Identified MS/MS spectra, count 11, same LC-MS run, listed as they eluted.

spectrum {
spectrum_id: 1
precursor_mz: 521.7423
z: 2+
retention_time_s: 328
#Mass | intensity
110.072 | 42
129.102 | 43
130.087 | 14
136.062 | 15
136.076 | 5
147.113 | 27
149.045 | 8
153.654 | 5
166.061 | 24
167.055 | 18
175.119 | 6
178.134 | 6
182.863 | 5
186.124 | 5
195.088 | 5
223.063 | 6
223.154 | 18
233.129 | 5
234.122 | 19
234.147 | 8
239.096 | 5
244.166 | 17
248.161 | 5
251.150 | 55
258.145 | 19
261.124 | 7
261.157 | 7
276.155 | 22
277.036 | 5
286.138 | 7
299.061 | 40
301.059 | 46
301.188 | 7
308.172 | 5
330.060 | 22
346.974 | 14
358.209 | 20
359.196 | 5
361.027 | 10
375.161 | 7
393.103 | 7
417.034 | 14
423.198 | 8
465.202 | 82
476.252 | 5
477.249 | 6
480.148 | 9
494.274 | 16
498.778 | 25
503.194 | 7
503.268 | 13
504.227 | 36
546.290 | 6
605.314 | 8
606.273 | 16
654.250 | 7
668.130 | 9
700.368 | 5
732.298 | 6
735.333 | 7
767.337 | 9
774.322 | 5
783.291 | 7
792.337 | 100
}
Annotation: imm(H) 110.072, y1-H2O 129.102, y1-NH3 130.087, y1 147.113, internal-HG 195.088, a2 223.154, b2 251.150, y2-H2O 258.145, y2 276.155, b3 308.172, b8-H2O++ 375.161, y9++ 465.202, y6 606.273, b8 767.337, y8-H2O 774.322, y8 792.337
Sequences that fit:
* LHGEGSGEEK - 0.99
Intensity explained: 46%

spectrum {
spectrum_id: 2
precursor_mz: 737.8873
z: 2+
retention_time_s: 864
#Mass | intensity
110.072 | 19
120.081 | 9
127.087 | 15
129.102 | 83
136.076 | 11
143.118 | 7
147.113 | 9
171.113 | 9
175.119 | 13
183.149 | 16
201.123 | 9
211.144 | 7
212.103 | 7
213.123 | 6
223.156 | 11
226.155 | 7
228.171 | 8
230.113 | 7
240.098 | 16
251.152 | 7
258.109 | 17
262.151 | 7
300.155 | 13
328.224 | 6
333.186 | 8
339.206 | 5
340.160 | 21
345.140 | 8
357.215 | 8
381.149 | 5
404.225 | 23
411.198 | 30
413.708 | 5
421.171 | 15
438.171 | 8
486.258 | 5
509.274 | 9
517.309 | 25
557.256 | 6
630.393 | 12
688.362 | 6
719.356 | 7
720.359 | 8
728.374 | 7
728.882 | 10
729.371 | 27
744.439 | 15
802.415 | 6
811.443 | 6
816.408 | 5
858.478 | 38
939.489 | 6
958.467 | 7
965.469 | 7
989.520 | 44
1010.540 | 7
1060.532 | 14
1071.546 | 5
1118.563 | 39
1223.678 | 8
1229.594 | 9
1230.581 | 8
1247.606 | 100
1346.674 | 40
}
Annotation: y1 175.119, b2-NH3 211.144, internal-AAS-H2O 212.103, b2 228.171, internal-AAS 230.113, y2 262.151, y3 333.186, b3-H2O 339.206, b3 357.215, y4 404.225, b4 486.258, y5 517.309, y6 630.393, precursor-H2O++ 728.882, precursor-NH3++ 729.371, y7 744.439, y8 858.478, b8 958.467, y9 989.520, b9 1071.546, y10 1118.563, y11-H2O 1229.594, y11-NH3 1230.581, y11 1247.606, y12 1346.674
Sequences that fit:
* KVEEMNNIIAASR - 0.99
Intensity explained: 51%

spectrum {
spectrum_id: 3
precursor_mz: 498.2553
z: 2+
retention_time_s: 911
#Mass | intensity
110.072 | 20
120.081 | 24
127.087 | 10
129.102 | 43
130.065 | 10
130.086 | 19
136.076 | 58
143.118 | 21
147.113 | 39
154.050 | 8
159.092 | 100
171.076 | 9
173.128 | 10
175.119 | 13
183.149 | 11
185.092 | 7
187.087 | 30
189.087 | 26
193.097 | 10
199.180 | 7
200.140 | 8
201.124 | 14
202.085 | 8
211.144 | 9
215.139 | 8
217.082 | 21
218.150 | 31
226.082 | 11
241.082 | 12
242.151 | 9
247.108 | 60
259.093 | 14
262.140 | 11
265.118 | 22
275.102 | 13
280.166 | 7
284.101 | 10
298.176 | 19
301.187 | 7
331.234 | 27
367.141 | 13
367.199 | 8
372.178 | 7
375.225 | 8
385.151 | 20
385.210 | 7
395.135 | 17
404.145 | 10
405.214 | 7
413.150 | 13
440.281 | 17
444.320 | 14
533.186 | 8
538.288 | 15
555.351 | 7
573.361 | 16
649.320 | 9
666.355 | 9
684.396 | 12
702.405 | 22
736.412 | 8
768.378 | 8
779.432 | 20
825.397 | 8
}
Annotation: y1-H2O 129.102, y1-NH3 130.086, imm(Y) 136.076, y1 147.113, a2 189.087, b2 217.082, y2 262.140, y3 375.225, internal-LQY 405.214, y4 538.288, y5-NH3 649.320, y6 779.432
Sequences that fit:
* SELQYLDK - 0.98
Intensity explained: 26%
Another precursor seems to contribute: EYEEILAK/2 at m/z 497.76, with y2 218.150, y3 331.234, y4 444.320, y5 573.361, y6 702.405

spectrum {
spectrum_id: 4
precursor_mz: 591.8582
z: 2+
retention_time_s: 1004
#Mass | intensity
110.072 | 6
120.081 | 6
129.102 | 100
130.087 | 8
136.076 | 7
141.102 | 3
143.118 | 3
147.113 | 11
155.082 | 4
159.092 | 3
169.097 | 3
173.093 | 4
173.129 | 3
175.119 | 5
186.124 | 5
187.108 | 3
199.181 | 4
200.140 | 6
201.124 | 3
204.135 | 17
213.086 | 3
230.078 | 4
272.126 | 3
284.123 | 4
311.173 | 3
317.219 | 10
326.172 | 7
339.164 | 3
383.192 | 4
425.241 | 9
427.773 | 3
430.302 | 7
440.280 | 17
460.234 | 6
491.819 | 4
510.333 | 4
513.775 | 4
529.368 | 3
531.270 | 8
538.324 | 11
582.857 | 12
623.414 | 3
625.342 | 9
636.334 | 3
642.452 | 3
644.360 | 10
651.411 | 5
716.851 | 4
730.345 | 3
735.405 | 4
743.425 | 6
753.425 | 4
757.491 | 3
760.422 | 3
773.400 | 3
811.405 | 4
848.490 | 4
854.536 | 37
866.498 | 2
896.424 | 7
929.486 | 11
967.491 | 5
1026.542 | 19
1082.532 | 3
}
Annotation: y1-H2O 129.102, y1-NH3 130.087, y1 147.113, a2 173.093, y2-H2O 186.124, y2-NH3 187.108, y2 204.135, b3-H2O 311.173, y3 317.219, internal-PDI 326.172, b8-NH3++ 425.241, y8++ 427.773, y4 430.302, y9++ 491.819, y5 529.368, internal-PDIVL 538.324, precursor-H2O++ 582.857, b6-H2O 636.334, y6 642.452, internal-PDIVLL 651.411, b7-H2O 735.405, b8-H2O 848.490, y8 854.536, b8 866.498
Sequences that fit:
* EAKPDIVLLGK - 0.99
Intensity explained: 56%

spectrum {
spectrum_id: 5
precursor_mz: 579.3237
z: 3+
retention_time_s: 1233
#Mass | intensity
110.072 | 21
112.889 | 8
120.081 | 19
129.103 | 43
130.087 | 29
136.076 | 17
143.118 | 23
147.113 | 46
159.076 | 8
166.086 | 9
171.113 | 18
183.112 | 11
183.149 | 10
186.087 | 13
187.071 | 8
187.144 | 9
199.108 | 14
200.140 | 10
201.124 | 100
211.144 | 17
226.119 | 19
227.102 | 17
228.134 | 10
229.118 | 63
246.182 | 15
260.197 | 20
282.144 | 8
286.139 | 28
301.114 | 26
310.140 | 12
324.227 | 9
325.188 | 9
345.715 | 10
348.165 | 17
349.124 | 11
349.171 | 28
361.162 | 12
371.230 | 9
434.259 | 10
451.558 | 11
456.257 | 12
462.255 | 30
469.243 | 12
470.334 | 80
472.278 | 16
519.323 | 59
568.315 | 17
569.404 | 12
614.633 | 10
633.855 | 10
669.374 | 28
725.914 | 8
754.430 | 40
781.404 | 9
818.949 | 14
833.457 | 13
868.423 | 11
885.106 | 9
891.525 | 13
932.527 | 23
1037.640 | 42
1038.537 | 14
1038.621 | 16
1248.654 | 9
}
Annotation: y1-H2O 129.103, y1-NH3 130.087, internal-GL-CO 143.118, y1 147.113, internal-EG-CO 159.076, internal-GL 171.113, internal-PL-CO 183.149, internal-AN 186.087, internal-EG 187.071, y3++ 187.144, internal-PE-CO 199.108, a2 201.124, internal-PL 211.144, internal-PE 227.102, b2 229.118, y2 260.197, b3 286.139, internal-AND 301.114, internal-PLI 324.227, internal-PENK 469.243, y4 470.334, y9++ 519.323, y5 569.404, y11++ 633.855, y12++ 669.374, y13++ 725.914, y14++ 754.430, y15++ 818.949, y9 1037.640
Sequences that fit:
* VEGLANDPENKVPLIK - 0.99
Intensity explained: 63%

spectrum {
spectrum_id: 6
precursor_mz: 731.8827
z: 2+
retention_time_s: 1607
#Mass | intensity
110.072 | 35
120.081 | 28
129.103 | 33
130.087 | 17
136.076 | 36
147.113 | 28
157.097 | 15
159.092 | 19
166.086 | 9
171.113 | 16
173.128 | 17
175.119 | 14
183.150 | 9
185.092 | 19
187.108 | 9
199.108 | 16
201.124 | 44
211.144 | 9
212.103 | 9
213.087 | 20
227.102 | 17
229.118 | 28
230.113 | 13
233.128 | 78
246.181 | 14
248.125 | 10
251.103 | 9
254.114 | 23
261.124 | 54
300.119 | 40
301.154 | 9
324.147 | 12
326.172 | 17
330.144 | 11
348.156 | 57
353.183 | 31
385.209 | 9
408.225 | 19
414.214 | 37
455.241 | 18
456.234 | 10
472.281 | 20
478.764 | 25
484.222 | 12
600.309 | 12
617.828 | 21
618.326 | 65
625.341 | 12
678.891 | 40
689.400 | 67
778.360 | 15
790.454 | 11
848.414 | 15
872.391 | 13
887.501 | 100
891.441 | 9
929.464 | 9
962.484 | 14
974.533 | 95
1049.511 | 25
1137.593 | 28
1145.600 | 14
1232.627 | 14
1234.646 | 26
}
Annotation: imm(F) 120.081, y1-H2O 129.103, y1-NH3 130.087, imm(Y) 136.076, y1 147.113, a2 201.124, b2 229.118, b3 326.172, internal-PYS-H2O 330.144, internal-PYS 348.156, y3 408.225, y9-H2O++ 478.764, y11++ 617.828, y6 689.400, y7 790.454, y8 887.501, y9 974.533, y10 1137.593, y11 1234.646
Sequences that fit:
* VEPYSPTPALNFK - 0.99
Intensity explained: 44%

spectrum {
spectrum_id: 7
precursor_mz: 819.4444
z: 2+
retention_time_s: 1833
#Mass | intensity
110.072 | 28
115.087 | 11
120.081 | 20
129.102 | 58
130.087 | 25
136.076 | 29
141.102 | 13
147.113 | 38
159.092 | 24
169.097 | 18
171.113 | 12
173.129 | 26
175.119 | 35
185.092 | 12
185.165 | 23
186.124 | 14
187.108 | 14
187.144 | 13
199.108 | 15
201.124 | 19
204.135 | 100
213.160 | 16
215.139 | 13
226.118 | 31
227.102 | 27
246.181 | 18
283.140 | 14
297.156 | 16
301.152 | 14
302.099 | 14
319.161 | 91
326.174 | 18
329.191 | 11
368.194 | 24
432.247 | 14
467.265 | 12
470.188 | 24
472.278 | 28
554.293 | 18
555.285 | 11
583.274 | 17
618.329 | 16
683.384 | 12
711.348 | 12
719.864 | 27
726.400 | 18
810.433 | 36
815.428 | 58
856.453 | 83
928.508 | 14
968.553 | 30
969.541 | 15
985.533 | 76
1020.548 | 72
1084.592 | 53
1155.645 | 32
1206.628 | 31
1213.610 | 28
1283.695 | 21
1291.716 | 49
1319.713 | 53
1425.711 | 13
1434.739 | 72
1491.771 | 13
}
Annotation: b2-H2O 169.097, y1 175.119, b2 187.108, internal-PAG 226.118, internal-PAGA 297.156, internal-PAGAA 368.194, internal-PAGAAV 467.265, b7 554.293, y15++ 726.400, precursor-H2O++ 810.433, y7 815.428, y8 928.508, y9 985.533, y10 1084.592, y11 1155.645, y13 1283.695
Sequences that fit:
* VSPAGAAVGLPLSDVER - 0.99
Intensity explained: 26%

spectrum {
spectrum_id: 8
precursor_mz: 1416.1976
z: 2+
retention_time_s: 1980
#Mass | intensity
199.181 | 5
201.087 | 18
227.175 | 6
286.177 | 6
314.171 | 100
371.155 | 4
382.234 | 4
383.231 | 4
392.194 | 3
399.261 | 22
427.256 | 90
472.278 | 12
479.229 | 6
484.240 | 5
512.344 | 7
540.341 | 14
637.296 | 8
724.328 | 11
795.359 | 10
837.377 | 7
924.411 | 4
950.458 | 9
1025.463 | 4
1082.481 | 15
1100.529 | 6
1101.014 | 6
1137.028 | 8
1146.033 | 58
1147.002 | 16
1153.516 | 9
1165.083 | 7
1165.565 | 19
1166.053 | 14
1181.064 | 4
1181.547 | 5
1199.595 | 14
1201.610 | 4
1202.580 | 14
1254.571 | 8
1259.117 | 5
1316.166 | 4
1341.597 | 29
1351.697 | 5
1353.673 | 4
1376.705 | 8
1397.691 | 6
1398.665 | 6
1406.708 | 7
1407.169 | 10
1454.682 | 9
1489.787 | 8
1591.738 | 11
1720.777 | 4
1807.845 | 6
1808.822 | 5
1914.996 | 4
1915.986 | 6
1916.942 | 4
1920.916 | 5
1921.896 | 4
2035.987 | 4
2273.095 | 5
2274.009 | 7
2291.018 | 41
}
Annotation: internal-II-CO 199.181, b2 201.087, internal-II 227.175, a3 286.177, b3 314.171, internal-PASD 371.155, y3 392.194, a4 399.261, b4 427.256, y4 479.229, internal-PASDL 484.240, a5 512.344, b5 540.341, y6 637.296, y7 724.328, y8 795.359, y9 924.411, y10 1025.463, y11 1082.481, y23-H2O++ 1137.028, y23++ 1146.033, y12 1153.516, y24++ 1202.580, y13 1254.571, y25++ 1259.117, y14 1341.597, b13 1376.705, precursor-H2O++ 1406.708, precursor-NH3++ 1407.169, y15 1454.682, b14 1489.787, y16 1591.738, y17 1720.777, y18 1807.845, y19 1920.916, b20 2035.987, y23-NH3 2274.009, y23 2291.018
Sequences that fit:
* AEIIIPASDLSEHISTAGTEASGTSNMK via the M+1 peak - 0.99
Intensity explained: 77%

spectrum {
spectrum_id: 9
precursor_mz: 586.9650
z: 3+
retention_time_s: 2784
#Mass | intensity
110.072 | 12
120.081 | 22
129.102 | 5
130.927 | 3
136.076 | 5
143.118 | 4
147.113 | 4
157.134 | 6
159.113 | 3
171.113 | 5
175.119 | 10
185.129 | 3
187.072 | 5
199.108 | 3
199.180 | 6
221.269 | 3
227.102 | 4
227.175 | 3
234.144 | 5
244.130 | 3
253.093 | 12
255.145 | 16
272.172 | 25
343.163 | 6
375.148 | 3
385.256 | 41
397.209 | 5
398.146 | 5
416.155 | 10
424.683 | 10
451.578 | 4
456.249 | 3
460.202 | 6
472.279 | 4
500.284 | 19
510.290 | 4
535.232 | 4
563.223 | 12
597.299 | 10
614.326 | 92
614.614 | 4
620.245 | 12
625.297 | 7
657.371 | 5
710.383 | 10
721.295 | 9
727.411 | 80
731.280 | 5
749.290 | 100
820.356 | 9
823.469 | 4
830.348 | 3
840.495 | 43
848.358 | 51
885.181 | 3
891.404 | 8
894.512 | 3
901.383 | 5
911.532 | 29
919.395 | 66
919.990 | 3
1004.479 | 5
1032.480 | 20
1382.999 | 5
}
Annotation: imm(H) 110.072, imm(F) 120.081, imm(Y) 136.076, internal-VA-CO 143.118, internal-AL-CO 157.134, internal-VA 171.113, y1 175.119, internal-AL 185.129, internal-GE 187.072, internal-LL-CO 199.180, internal-LL 227.175, b2 253.093, y2-NH3 255.145, y2 272.172, internal-LND 343.163, b6++ 375.148, y3 385.256, b3-H2O 398.146, b3 416.155, b7++ 424.683, internal-LLND 456.249, b8++ 460.202, y4 500.284, a4 535.232, b4 563.223, y5-NH3 597.299, y5 614.326, b5 620.245, y6-NH3 710.383, a6 721.295, y6 727.411, b6-H2O 731.280, b6 749.290, y7-NH3 823.469, b7-H2O 830.348, y7 840.495, b7 848.358, a8 891.404, y8-NH3 894.512, b8-H2O 901.383, y8 911.532, b8 919.395, a9 1004.479, b9 1032.480
Sequences that fit:
* HDYFGEVALLNDLPR - 0.99
Intensity explained: 91%

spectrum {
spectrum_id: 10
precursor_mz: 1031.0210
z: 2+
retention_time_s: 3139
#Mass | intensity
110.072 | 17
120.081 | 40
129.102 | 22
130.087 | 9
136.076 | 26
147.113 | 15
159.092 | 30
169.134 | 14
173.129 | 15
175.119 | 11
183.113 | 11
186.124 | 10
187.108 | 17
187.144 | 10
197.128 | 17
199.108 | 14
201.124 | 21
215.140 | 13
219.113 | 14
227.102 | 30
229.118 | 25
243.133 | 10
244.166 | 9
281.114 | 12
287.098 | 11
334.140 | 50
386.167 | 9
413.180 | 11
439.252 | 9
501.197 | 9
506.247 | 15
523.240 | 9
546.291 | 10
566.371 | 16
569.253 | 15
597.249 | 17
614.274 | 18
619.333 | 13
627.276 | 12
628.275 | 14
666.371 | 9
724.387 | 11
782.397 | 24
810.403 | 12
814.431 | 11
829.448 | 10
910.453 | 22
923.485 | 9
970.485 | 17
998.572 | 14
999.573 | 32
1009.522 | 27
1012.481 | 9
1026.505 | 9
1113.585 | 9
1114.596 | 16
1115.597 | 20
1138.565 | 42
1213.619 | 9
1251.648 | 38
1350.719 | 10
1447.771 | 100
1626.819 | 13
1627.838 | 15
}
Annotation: y1-H2O 129.102, y1-NH3 130.087, imm(Y) 136.076, y1 147.113, a2 201.124, b2 229.118, internal-DGN 287.098, internal-VDGN 386.167, y4 506.247, b6-NH3 597.249, b6 614.274, y5 619.333, y12++ 724.387, y6 782.397, b8 810.403, y7 910.453, b9 923.485, y8 1009.522, y9 1138.565, y10 1251.648, y11 1350.719, y12 1447.771
Sequences that fit:
* IDVDGNPVIEVQYLEETK - 0.99
Intensity explained: 44%

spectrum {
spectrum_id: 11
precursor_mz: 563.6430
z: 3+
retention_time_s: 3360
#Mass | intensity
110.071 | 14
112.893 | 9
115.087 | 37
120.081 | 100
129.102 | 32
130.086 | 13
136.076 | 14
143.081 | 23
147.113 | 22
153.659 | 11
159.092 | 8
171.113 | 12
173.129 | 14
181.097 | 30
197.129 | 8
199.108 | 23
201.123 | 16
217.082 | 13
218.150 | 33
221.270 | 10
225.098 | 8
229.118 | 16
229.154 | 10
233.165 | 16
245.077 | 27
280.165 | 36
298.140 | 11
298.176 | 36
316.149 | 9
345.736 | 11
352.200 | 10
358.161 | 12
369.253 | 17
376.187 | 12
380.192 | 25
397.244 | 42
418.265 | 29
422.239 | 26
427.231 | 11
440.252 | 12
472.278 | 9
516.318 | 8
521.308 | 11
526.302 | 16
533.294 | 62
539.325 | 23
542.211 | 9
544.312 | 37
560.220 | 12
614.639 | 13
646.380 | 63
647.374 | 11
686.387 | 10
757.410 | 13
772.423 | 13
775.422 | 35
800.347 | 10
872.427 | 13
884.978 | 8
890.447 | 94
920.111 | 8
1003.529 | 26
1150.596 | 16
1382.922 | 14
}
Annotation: a2 115.087, imm(F) 120.081, y1-H2O 129.102, y1-NH3 130.086, b2 143.081, y1 147.113, internal-PT-CO 171.113, internal-PT-H2O 181.097, internal-PT 199.108, y2-NH3 201.123, internal-DE-CO 217.082, y2 218.150, internal-LD 229.118, internal-DE 245.077, internal-PTV-H2O 280.165, internal-LDS-H2O 298.140, internal-PTV 298.176, internal-LDS 316.149, internal-LDE 358.161, internal-FLD 376.187, internal-PTVV 397.244, y4 418.265, b5-H2O 422.239, b5 440.252, b6-H2O 521.308, y5 533.294, b6 539.325, internal-PTVVF 544.312, y6 646.380, b7 686.387, y7-H2O 757.410, y7 775.422, y8-H2O 872.427, y8 890.447, y9 1003.529, y10 1150.596
Sequences that fit:
* AAPTVVFLDELDSIAK - 0.99
Intensity explained: 76%

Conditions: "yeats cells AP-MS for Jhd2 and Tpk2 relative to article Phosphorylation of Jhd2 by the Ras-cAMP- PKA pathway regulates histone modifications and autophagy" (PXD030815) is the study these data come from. The sample was prepared from Saccharomyces cerevisiae. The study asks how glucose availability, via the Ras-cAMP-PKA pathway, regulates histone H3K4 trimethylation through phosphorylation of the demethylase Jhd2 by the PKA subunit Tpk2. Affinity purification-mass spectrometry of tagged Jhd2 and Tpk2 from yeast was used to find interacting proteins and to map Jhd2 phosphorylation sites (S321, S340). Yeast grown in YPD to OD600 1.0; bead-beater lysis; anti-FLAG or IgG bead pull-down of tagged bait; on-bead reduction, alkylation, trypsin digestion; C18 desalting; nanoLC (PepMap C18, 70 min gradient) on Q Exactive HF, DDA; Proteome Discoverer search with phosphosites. Experimental condition: material: affinity-purified protein complexes from cell lysate; medium: YPD rich medium; time: grown to OD600 1.0; extract: anti-FLAG or IgG bead affinity purification, on-bead trypsin digest. Cleavage enzyme: trypsin. The instrument in this experiment was Q Exactive HF; ions were fragmented by HCD.